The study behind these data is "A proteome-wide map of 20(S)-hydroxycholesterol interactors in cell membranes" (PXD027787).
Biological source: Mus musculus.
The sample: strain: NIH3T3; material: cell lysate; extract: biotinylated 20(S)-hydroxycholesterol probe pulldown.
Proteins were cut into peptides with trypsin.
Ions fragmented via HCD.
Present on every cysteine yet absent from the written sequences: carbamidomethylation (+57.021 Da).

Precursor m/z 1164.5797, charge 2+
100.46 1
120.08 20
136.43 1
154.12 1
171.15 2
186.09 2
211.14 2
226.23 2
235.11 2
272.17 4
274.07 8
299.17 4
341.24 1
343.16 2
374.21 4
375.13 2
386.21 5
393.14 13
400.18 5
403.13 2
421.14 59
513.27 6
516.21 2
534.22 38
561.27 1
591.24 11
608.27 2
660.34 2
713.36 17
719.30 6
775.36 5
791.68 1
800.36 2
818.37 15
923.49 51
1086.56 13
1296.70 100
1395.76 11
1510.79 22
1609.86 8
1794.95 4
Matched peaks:
272.17	y2
386.21	y3
713.36	y6
923.49	y8
1086.56	y9
1296.70	y11
1395.76	y12
1510.79	y13
1609.86	y14
1794.95	y16
274.07	b2
421.14	b3
534.22	b4
591.24	b5
719.30	b6
818.37	b7
403.13	b3-18
516.21	b4-18
800.36	b7-18
393.14	a3
186.09	internal GQ
211.14	internal PL
299.17	internal LGQ
343.16	internal QVD
374.21	internal PLY
400.18	internal GQVD
120.08	imm(F)
Candidate peptides:
  [Carbamyl]-DDFLGQVDVPLYPLPTENPR - high, 90%
Mods: carbamylation on the N-terminus; Chemical formula: C105H158N26O34; Theoretical neutral mass: 2327.1434 Da; Backbone bonds with an ion: 13 of 19; Source protein: E3 ubiquitin-protein ligase NEDD4 (Nedd4, P46935); Species: Mus musculus; Measured neutral mass: 2327.145 Da